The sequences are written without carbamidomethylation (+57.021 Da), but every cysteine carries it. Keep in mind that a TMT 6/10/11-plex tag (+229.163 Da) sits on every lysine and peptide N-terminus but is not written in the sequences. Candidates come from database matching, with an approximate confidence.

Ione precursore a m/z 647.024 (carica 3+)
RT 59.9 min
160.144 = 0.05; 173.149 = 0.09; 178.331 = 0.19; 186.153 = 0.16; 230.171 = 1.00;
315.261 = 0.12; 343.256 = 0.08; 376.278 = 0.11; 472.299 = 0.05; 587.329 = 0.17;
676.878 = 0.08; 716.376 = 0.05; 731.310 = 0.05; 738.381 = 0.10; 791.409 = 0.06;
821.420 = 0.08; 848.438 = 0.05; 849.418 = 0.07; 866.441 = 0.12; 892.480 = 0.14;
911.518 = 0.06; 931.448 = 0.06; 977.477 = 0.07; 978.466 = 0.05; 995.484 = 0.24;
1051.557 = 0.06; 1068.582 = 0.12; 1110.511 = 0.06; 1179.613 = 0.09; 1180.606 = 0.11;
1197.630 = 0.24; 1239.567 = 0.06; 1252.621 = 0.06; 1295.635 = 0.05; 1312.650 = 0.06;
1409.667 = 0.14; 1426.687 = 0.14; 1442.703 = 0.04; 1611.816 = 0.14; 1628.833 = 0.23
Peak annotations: -
Rank 1: unknown
Precursor neutral mass: 1938.050 Da

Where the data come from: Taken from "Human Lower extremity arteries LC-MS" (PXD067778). The sample originates from Homo sapiens. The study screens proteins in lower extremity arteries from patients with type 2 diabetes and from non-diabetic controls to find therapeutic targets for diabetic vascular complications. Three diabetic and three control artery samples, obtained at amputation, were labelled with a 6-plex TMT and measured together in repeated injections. The peptides come from proteins digested with trypsin. Precursors were fragmented using HCD; instrument: TripleTOF 5600.